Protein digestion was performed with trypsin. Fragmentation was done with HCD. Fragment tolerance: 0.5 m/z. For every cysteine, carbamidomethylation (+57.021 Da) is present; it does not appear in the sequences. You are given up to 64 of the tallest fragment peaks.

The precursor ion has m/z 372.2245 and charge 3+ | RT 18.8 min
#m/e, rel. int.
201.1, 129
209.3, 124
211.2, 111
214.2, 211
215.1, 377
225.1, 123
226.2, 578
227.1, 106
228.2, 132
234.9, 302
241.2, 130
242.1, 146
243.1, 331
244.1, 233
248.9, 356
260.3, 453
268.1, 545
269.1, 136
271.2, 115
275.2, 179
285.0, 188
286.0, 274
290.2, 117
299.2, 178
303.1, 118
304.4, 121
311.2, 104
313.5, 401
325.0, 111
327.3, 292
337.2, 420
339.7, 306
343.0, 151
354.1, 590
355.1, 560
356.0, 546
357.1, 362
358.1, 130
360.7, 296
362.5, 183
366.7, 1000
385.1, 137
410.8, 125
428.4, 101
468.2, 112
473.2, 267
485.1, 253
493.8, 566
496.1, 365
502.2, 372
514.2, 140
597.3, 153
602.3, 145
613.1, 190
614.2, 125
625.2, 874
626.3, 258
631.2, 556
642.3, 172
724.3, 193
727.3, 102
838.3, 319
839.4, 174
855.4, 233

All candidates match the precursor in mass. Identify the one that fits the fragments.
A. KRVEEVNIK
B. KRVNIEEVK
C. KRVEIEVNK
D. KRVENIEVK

A fits best.

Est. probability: 0.99
Peaks accounted for:
m/z 215.1: b5(3+)
m/z 260.3: y2
m/z 428.4: b7(2+)
m/z 473.2: y4
m/z 493.8: y8(2+)
m/z 602.3: y5
m/z 642.3: b5
m/z 855.4: b7